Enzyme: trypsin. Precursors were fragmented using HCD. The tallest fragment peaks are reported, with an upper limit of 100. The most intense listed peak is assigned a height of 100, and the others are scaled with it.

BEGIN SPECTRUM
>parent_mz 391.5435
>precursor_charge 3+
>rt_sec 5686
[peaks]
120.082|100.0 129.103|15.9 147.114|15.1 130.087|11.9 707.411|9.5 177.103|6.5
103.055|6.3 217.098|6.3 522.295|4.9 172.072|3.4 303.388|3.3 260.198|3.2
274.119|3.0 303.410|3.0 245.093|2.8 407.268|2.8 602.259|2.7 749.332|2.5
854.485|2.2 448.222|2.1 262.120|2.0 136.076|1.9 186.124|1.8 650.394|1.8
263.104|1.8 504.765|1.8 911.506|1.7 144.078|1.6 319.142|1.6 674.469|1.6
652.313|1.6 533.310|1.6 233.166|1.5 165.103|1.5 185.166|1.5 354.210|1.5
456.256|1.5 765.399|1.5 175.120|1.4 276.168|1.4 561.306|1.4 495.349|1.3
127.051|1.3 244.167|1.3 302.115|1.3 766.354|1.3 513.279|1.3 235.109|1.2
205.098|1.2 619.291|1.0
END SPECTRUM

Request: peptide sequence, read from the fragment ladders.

Precursor at m/z 391.5435 and 3+, hence neutral mass 1171.609 Da.

y-ion series, C-terminus onward, starting at 19.018 (water plus a proton):
y1 147.114: +128.096 = K
y2 260.198: +113.084 = L/I
y3 407.268: +147.070 = F
y4 522.295: +115.027 = D
y5 650.394: +128.099 = K
y6 707.411: +57.017 = G
y7 854.485: +147.074 = F
y8 911.506: +57.021 = G
Last y -> MH+ (whole peptide): 261.11 = possibly F + N (order not shown)

The b-ion series, read from the N-terminus, with a start of 1.007 (one proton):
b2 262.120: +261.113 = possibly F + N (order not shown)
b3 319.142: +57.022 = G
b 766.354: +447.212 = a gap that this step does not resolve
Last b ion to whole peptide (MH+, less water): 388.25 = a gap that this step does not resolve

What the steps support is (261.113 Da)GFGKDFLK; they leave the rest open. L = Leu or Ile.

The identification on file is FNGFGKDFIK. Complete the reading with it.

FN accounts for the 261.113 gap (calc. 261.111).
Total: 1171.603 Da calculated, 1171.609 Da from the precursor.

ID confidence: 99%
Peaks accounted for: 120.082 imm F, 129.103 y1-H2O, 130.087 y1-NH3, 144.078 int(NG-CO), 147.114 y1, 172.072 int(NG), 177.103 int(GF-CO), 186.124 int(GK), 205.098 int(GF), 235.109 int(DF-CO), 245.093 b2-NH3, 260.198 y2, 262.120 b2, 263.104 int(DF), 302.115 b3-NH3, 319.142 b3, 354.210 y6++, 407.268 y3, 448.222 int(FGKD), 456.256 y8++, 504.765 y9-NH3++, 513.279 y9++, 522.295 y4, 650.394 y5, 707.411 y6, 749.332 b7-NH3, 766.354 b7, 854.485 y7, 911.506 y8